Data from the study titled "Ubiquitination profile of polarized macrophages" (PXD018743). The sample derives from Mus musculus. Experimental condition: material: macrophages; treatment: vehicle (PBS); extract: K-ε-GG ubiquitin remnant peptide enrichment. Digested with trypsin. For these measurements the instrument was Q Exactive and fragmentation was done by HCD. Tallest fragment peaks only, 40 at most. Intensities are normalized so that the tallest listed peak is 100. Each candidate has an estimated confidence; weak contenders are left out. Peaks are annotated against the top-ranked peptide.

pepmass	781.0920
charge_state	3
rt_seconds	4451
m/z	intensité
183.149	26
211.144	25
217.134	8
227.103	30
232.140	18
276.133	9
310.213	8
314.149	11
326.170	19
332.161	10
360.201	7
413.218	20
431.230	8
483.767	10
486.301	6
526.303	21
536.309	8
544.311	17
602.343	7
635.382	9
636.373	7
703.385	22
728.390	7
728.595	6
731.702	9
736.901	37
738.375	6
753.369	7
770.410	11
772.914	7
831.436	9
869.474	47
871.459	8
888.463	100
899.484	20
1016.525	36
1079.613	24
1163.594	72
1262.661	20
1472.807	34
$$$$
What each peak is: {"y2 +GR": 232.14, "y3 +Q": 360.20, "y4 +K[+114.0429]": 602.34, "y5 +T": 703.39, "y6 +Q": 831.44, "y7 +G": 888.46, "y8 +Q": 1016.53, "y9 +F": 1163.59, "y10 +V": 1262.66, "y12 +PL": 1472.81, "y12^2": 736.90, "y15^2 +PEV": 899.48, "b2 +IP": 211.14, "b5 +FSV": 544.31, "b7 +PE": 770.41, "b8 +V": 869.47, "b10 +PL": 1079.61, "y12-NH3^2": 728.39, "b5-H2O": 526.30, "a2": 183.15, "int PE": 227.10, "int FQ": 276.13, "int VPL": 310.21, "int PFS-H2O": 314.15, "int VPE": 326.17, "int PFS": 332.16, "int PFSV": 431.23, "int PEVPL": 536.31}
First choice: IPFSVPEVPLVFQGQTK[+114.0429]QGR (confidence 0.99)
Modified residues: a diglycine remnant of ubiquitin on K17 | Monoisotopic mass: 2340.2590 Da | Bonds covered: 13 of 19 | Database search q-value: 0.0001 | Source protein: Interferon-induced 35 kDa protein homolog (Ifi35, Q9D8C4) | Location: 41-60 | Species: Mus musculus | Order not fixed by the main ion series: I1-P2, F3-V5, P6-E7, P9-L10, G19-R20